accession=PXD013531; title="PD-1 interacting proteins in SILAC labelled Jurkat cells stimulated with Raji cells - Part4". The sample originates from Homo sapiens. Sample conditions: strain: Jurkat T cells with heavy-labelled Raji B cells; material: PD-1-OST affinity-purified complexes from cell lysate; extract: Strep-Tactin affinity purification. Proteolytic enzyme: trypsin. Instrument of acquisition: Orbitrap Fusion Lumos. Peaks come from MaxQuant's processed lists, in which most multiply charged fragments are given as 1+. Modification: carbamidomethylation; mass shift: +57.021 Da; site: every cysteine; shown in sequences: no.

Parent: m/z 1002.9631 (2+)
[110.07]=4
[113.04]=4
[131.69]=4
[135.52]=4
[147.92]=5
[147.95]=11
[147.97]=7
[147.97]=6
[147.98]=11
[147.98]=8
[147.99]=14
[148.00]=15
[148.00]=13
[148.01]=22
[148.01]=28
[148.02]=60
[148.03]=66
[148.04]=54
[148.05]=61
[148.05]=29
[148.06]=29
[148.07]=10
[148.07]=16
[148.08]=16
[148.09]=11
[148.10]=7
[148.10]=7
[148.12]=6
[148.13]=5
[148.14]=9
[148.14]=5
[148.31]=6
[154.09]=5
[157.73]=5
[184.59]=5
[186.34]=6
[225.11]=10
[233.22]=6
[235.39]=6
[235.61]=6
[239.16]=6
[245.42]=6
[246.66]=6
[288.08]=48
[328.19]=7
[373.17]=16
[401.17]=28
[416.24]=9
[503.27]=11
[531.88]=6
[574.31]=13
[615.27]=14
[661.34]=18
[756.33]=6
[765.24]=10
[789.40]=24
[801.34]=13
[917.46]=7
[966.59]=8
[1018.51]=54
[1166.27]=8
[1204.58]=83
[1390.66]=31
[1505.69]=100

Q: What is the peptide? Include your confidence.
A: DGDLVDWWTQQSASNFK[Label:13C(6)15N(2)]
Reliability: confident
Lower-ranked matches: none in contention

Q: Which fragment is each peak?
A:
mz,ion
288.08,b3
328.19,internal-DLV
373.17,a4
401.17,b4
416.24,y3
503.27,y4
574.31,y5
615.27,b6
661.34,y6
789.40,y7
801.34,b7
917.46,y8
1018.51,y9
1204.58,y10
1390.66,y11
1505.69,y12